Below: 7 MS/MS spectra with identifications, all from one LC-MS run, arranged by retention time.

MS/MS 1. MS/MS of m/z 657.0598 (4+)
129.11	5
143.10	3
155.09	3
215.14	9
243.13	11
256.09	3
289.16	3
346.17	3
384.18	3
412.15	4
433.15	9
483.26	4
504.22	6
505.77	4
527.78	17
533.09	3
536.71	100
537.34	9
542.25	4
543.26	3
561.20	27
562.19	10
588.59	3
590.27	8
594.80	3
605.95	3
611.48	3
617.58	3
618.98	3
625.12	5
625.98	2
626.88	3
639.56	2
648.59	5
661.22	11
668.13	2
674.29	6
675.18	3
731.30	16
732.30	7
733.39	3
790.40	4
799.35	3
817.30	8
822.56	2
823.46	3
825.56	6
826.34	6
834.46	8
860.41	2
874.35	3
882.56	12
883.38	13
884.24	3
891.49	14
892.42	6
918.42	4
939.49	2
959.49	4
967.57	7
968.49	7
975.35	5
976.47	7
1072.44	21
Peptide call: QQQHYGSATEHNTNANIGLGASGNR 99%
Precursor mass error: +0.9 ppm
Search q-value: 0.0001
Observed mass: 2624.210 Da
Peak assignments:
289.16: y2+
346.17: y3+
433.15: y4+
536.71: y16-NH3+++ or y16-H2O+++
561.20: y6+
562.19: y6+ M+1
674.29: y7+
675.18: y7+ M+1
731.30: y8+
732.30: y8+ M+1
834.46: b15++
882.56: b16-H2O++
883.38: b8-NH3+
884.24: b8-NH3+ M+1
891.49: b16++
976.47: b18++

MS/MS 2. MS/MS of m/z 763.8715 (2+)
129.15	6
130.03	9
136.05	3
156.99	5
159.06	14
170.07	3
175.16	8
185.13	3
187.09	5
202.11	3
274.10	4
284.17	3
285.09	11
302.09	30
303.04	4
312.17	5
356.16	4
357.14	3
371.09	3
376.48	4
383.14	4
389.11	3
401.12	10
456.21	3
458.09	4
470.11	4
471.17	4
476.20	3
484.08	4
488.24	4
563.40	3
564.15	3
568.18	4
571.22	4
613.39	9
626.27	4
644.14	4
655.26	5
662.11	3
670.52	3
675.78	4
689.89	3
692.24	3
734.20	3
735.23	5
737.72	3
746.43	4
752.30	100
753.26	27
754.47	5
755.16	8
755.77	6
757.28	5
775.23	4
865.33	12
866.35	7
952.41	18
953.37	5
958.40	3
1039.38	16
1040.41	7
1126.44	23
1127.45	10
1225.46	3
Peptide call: WDVSSSLPSGQAHR 99%
Precursor mass error: +0.7 ppm
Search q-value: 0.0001
Observed mass: 1525.728 Da
Peak assignments:
156.99: y1-H2O+
175.16: y1+
274.10: a2+
284.17: b2-H2O+
302.09: b2+
312.17: y2+
401.12: b3+
470.11: b4-H2O+
488.24: b4+
568.18: y5+
613.39: y12++
644.14: b6-H2O+
655.26: y6+
662.11: b6+
734.20: y7-H2O+
735.23: y7-NH3+
752.30: y7+
753.26: y7+ M+1
757.28: b7-H2O+
775.23: b7+
865.33: y8+
866.35: y8+ M+1
952.41: y9+
953.37: y9+ M+1
1039.38: y10+
1040.41: y10+ M+1
1126.44: y11+

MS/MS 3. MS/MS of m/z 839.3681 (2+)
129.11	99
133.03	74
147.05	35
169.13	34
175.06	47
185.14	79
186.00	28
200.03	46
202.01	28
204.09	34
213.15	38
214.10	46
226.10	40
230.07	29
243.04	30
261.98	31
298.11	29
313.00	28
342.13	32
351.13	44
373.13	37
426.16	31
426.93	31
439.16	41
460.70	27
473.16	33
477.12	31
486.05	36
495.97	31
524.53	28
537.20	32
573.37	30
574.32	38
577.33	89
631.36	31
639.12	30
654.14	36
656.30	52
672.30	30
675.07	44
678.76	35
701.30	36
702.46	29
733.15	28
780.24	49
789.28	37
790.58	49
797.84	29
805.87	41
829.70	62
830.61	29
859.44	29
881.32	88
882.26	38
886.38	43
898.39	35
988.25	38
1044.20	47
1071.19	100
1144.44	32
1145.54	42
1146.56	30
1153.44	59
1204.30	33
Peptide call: VLC(cam)TC(cam)YTGDEQFGK 99%
Precursor mass error: +2.5 ppm
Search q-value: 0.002
Observed mass: 1676.722 Da
Peak assignments:
147.05: y1+
185.14: a2+
204.09: y2+
213.15: b2+
351.13: y3+
373.13: b3+
733.15: y12++
780.24: y7+
881.32: y8+
882.26: y8+ M+1
898.39: b7+
1204.30: y10+

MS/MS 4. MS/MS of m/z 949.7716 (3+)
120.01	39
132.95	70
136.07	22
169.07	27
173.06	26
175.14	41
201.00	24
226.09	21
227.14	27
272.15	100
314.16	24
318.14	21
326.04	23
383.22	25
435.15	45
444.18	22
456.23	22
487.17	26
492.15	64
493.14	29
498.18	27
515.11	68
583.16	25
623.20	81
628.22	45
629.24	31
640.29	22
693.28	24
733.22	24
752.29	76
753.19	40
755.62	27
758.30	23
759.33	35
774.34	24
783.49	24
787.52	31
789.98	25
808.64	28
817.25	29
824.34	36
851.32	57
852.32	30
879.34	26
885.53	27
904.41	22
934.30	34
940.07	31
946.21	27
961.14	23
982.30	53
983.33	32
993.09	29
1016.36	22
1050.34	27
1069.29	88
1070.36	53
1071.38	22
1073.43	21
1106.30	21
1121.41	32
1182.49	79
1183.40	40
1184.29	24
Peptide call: AESNLLMGDEYNQTVLSMVEMGYPR 99%
Precursor mass error: +0.2 ppm
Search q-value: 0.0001
Observed mass: 2846.293 Da
Peak assignments:
136.07: imm. Y
173.06: a2+
175.14: y1+
201.00: b2+
272.15: y2+
435.15: y3+
487.17: a5+
492.15: y4+
493.14: y4+ M+1
498.18: b5-NH3+
515.11: b5+
623.20: y5+
628.22: b6+
733.22: b13++
752.29: y6+
753.19: y6+ M+1
755.62: y13++
759.33: b7+
824.34: b15-H2O++
851.32: y7+
852.32: y7+ M+1
885.53: y15-H2O++
982.30: y8+
983.33: y8+ M+1
1016.36: y17++
1069.29: y9+
1070.36: y9+ M+1
1182.49: y10+
1183.40: y10+ M+1

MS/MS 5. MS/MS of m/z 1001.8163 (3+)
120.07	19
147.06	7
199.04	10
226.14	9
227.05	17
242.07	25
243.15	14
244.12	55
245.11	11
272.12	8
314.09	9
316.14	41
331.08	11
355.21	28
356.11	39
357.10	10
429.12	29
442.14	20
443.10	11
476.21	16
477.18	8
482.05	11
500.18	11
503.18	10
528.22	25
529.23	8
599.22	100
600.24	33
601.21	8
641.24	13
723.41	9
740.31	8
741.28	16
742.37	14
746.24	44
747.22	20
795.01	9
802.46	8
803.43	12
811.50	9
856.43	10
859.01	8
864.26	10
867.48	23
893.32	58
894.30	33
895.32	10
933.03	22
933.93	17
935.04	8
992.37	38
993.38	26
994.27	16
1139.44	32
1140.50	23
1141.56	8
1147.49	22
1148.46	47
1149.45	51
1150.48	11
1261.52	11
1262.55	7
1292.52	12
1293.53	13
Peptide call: SDLIVLVAHNDDPTDQMFVFFPEEPK 99%
Precursor mass error: -3.4 ppm
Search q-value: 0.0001
Observed mass: 3002.427 Da
Peak assignments:
120.07: imm. F
147.06: y1+
226.14: y2-H2O+
227.05: y2-NH3+
244.12: y2+
316.14: b3+
356.11: y3-NH3+
357.10: y3-NH3+ M+1
429.12: b4+
500.18: a5+
528.22: b5+
529.23: b5+ M+1
599.22: y5+
600.24: y5+ M+1
641.24: b6+
740.31: b7+
746.24: y6+
747.22: y6+ M+1
803.43: b15++
811.50: b8+
856.43: y14++
867.48: b16++
893.32: y7+
894.30: y7+ M+1
933.03: b17++
992.37: y8+
993.38: y8+ M+1
1139.44: y9+
1140.50: y9+ M+1
1292.52: b12+

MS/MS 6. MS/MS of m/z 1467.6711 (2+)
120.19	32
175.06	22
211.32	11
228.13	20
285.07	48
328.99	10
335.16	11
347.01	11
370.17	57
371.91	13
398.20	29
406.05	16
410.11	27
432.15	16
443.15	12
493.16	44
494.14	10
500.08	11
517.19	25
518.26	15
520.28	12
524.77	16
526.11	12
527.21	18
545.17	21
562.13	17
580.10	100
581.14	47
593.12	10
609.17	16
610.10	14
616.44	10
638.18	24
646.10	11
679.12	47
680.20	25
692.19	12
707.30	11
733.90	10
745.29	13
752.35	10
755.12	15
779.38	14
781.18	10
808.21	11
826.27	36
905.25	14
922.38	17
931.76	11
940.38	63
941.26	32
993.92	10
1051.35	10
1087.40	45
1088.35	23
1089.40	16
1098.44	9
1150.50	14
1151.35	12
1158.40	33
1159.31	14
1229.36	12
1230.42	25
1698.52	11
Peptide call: GIGGIFFDDIDSPNQEAAFNFVSSC(cam)AR 99%
Precursor mass error: -0.5 ppm
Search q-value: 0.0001
Observed mass: 2933.328 Da
Peak assignments:
120.19: imm. F
175.06: y1+
228.13: b3+
285.07: b4+
370.17: a5+
398.20: b5+
406.05: y3+
493.16: y4+
494.14: y4+ M+1
517.19: a6+
527.21: b6-H2O+
545.17: b6+
562.13: y5-H2O+
580.10: y5+
581.14: y5+ M+1
679.12: y6+
680.20: y6+ M+1
692.19: b7+
779.38: a8+
808.21: y7-H2O+
826.27: y7+
922.38: b9+
940.38: y8+
941.26: y8+ M+1
1087.40: y9+
1088.35: y9+ M+1
1150.50: b11+
1151.35: b11+ M+1
1158.40: y10+
1159.31: y10+ M+1
1229.36: y11+

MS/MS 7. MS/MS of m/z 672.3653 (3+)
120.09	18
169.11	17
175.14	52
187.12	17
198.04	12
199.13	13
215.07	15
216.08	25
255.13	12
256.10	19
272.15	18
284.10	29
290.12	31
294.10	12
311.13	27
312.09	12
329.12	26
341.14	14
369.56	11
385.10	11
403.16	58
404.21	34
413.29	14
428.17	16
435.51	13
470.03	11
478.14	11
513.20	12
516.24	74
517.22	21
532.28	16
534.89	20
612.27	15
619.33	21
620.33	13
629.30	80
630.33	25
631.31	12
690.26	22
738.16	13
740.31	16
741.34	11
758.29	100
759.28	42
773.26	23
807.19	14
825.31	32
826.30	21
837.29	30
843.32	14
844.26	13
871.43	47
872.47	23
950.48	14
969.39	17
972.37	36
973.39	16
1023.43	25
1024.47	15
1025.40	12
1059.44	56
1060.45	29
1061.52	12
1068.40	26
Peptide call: QSIPWGSSLSTLELLLDR 99%
Precursor mass error: +0.3 ppm
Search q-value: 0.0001
Observed mass: 2014.074 Da
Peak assignments:
175.14: y1+
198.04: b2-H2O+
216.08: b2+
290.12: y2+
311.13: b3-H2O+
329.12: b3+
403.16: y3+
513.20: b10-H2O++
516.24: y4+
517.22: y4+ M+1
612.27: b5+
629.30: y5+
758.29: y6+
759.28: y6+ M+1
807.19: b15++
825.31: b8-H2O+
843.32: b8+
871.43: y7+
872.47: y7+ M+1
972.37: y8+
973.39: y8+ M+1
1059.44: y9+
1060.45: y9+ M+1

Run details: Species in the dataset: Drosophila melanogaster and Homo sapiens. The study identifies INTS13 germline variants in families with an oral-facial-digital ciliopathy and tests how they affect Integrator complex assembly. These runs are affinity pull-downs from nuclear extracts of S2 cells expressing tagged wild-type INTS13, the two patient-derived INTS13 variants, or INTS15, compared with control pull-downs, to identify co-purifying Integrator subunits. Sample conditions: strain: S2. Proteins were digested with trypsin. Instrument | Orbitrap Fusion. Expect fragment mass errors of up to 0.5 m/z.